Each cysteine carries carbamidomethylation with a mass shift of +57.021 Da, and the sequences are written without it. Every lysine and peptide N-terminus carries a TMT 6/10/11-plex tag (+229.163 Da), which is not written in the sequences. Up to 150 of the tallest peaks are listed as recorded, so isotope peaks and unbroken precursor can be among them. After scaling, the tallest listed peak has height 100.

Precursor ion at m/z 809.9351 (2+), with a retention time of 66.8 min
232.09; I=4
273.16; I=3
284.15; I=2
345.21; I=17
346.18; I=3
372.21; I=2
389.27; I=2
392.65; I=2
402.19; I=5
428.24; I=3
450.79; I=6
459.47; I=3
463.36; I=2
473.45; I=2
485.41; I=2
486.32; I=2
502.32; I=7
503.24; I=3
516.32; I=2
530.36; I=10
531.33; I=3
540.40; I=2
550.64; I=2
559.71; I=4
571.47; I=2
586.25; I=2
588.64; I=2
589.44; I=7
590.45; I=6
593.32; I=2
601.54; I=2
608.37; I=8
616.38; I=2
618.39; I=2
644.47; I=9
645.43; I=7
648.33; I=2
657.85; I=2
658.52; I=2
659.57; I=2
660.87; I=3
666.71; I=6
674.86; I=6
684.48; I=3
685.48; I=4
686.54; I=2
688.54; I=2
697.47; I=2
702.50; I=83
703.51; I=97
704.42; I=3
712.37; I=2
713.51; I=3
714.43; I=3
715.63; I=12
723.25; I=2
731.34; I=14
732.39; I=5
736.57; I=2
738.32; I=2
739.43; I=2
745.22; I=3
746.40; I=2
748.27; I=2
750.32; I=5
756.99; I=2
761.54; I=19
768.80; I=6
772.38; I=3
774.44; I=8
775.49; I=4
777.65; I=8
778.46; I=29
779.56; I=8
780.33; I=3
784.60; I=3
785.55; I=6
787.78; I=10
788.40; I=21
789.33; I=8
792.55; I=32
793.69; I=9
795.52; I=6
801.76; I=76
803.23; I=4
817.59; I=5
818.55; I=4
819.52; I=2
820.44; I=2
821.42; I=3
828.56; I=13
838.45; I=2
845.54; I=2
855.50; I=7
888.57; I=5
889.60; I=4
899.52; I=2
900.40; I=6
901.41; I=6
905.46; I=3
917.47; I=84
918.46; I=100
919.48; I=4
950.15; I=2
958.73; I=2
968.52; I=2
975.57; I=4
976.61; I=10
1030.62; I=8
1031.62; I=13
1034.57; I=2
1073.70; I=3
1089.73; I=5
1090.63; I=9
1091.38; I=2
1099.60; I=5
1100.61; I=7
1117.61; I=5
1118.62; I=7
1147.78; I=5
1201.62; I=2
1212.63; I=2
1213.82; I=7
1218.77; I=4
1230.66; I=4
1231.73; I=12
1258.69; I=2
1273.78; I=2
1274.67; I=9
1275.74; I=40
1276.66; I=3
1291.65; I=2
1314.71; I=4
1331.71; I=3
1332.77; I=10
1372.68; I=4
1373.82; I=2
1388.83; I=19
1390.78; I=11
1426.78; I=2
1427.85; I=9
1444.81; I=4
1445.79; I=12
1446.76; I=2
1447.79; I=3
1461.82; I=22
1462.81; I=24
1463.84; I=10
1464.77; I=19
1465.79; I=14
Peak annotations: b_1 (345.21) | y_3-NH3 (372.21) | y_3 (389.27) | b_2 (402.19) | b_3 (530.36) | b_3 13C (531.33) | y_5 (589.44) | a_4 (616.38) | b_4 (644.47) | y_6-H2O (684.48) | y_6-NH3 (685.48) | y_6-NH3 13C (686.54) | y_6 (702.50) | a_5 (703.51) | b_5-H2O (713.51) | b_5 (731.34) | b_5 13C (732.39) | prec-NH3++ (801.76) | y_7 (817.59) | y_8 (888.57) | y_8 13C (889.60) | b_7-NH3 (900.40) | b_7 (917.47) | y_9 (975.57) | b_8 (1030.62) | b_9-H2O (1099.60) | b_9-NH3 (1100.61) | b_9 (1117.61) | b_10-H2O (1212.63) | b_10 (1230.66) | y_12 (1274.67) | b_11-NH3 (1314.71) | b_11 (1331.71) | b_12-H2O (1426.78) | b_12-NH3 (1427.85) | b_12 (1444.81)
Best hit: DGQNSADISITLR (prob. 99%)
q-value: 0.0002
Organism: Homo sapiens
Measured neutral mass: 1617.856 Da
Stretches of unproven order: none

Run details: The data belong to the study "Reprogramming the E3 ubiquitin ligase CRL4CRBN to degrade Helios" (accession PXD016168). Sampled organism(s): Homo sapiens. The sample: run type: fraction series; strain: Jurkat; material: cells; health: T-cell acute lymphoblastic leukemia cell line; time: 4 hours; tmt channels: vehicle (DMSO) x3, ALV1 1 µM, ALV2 1 µM; fraction: 15. Peptides were generated by digestion with trypsin. Instrument used: Orbitrap Fusion Lumos. Fragmentation used: CID. The fragment scans are low resolution (about ±0.5 m/z).